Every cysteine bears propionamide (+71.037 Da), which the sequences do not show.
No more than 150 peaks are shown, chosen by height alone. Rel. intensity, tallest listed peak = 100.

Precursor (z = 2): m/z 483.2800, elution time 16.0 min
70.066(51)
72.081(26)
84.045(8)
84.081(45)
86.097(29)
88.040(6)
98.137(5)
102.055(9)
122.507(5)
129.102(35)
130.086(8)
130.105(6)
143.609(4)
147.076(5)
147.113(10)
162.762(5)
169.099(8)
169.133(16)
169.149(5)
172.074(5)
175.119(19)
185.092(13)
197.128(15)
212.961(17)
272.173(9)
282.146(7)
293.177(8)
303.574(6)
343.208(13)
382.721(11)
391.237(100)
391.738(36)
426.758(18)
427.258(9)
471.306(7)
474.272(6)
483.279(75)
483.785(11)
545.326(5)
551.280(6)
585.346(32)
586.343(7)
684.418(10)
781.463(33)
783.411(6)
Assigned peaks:
175.119  y1
272.173  y2
343.208  y3
471.306  y4
585.346  y5
293.177  y5++
684.418  y6
781.463  y7
391.237  y7++
426.758  y8++
185.092  b2
282.146  b3
382.721  y7-NH3++
474.272  parent-H2O++
483.279  parent++
169.099  AP internal
169.133  PV-CO internal
197.128  PV internal
70.066  P immonium
72.081  V immonium
84.081  K-NH3 immonium
391.738  y7++ isotope
427.258  y8++ isotope
483.785  parent++ isotope
Match: (ac)-AAPVNKAPR
Estimated confidence: secure
Modified residues: acetylation on the N-terminus | Molecular formula: C42H72N14O12 | Mass error: +0.0 ppm | Explained intensity: 75% | Bond coverage: 8 of 8 | Precursor neutral mass: 964.545 Da

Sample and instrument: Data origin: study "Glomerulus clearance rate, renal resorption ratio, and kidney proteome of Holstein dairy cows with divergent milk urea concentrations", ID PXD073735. Origin (species): Bos taurus. Recorded for this sample: strain: German Holstein; material: kidney cortex and medulla; medium: total mixed ration, 15% crude protein. Protease: trypsin. Spectrometer: Q Exactive HF.